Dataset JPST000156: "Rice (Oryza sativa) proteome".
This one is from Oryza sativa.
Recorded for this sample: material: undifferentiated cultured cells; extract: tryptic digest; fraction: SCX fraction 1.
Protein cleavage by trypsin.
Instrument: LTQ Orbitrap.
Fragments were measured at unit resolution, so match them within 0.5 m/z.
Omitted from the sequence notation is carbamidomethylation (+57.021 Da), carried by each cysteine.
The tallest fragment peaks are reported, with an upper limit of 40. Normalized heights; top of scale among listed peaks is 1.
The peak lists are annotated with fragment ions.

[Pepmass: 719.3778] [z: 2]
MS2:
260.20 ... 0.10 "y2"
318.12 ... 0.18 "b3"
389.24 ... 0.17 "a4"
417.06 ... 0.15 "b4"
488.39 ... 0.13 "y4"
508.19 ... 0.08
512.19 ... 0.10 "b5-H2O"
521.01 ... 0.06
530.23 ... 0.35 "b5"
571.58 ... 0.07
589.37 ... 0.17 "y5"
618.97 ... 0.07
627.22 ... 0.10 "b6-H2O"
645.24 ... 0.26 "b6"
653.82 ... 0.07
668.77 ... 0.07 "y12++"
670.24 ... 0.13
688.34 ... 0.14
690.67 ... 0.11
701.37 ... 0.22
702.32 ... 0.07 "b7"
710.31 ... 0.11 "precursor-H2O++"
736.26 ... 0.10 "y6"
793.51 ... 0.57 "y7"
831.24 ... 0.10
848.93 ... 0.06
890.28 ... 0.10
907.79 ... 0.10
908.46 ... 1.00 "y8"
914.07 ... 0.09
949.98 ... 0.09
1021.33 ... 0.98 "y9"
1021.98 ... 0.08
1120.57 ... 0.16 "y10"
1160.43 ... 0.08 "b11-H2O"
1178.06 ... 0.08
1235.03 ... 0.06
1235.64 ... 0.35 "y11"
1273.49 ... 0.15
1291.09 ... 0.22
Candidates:
  TTDVLDGFTDLLK | secure, 99%
Monoisotopic mass: 1436.7399 Da
Precursor mass error: +0.8 ppm
Intensity explained: 71%
Bond coverage: 10 of 12
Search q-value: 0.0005
Observed mass: 1436.741 Da
Order not shown by the fragments: D10-L11, L12-K13